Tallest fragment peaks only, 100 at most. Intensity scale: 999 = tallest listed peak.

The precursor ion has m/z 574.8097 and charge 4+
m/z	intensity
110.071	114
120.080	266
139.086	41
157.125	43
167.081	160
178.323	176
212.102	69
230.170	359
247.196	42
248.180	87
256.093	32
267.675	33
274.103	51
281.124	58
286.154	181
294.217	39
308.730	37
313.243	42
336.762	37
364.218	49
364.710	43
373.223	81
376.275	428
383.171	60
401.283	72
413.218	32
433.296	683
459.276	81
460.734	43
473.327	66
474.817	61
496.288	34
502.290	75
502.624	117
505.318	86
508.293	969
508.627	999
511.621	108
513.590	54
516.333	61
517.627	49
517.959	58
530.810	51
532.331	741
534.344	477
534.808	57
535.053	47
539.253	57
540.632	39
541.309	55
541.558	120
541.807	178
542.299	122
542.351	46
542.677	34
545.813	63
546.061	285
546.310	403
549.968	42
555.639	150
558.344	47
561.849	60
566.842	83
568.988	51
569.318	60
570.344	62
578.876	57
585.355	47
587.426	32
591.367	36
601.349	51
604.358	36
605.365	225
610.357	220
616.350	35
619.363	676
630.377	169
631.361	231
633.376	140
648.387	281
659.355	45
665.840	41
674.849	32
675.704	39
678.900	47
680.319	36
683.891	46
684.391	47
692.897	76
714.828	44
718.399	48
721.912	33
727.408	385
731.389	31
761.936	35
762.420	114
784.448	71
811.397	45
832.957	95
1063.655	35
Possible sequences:
1. (tmt)-K(tmt)LTFDS(ph)SFSPNTGK(tmt)	favoured
2. (tmt)-K(tmt)LTFDSSFS(ph)PNTGK(tmt)	outside chance
3. (tmt)-K(tmt)LTFDSS(ph)FSPNTGK(tmt)	outside chance
The peaks do not settle the modification site.
Protein match: Non-selective voltage-gated ion channel VDAC1 (Vdac1, Q60932)
Location: 109-122
Protein's organism: Mus musculus
Fragment assignments (top candidate): b5++ = 532.33, y2 = 433.30, y3 = 534.34, y1 = 376.28, b9-H3PO4++ = 727.41, intact tag = 230.17, y4 = 648.39, imm F = 120.08, y4-NH3 = 631.36, b7-H3PO4++ = 610.36, y4-H2O = 630.38, b11-H3PO4++ = 832.96, b6-H3PO4++ = 566.84, y5++ = 373.22, b3++ = 401.28, b4++ = 474.82, y3-H2O = 516.33, y5-H2O++ = 364.22, b8-H3PO4++ iso1 = 684.39, b8-H3PO4++ = 683.89, y5-NH3++ = 364.71, b1++ = 294.22, b5 = 1063.66, y3++ = 267.68, b1 = 587.43

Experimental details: Source species: Mus musculus. Sample conditions: strain: C57BL/6J; material: quadriceps muscle; extract: TiO2 phosphopeptide enrichment (acetyl-lysine flow-through); sex: female; mixed groups: young, aged, aged + Corylin, pooled reference. Proteins were cut into peptides with trypsin. The measurements were made on Orbitrap Fusion Lumos.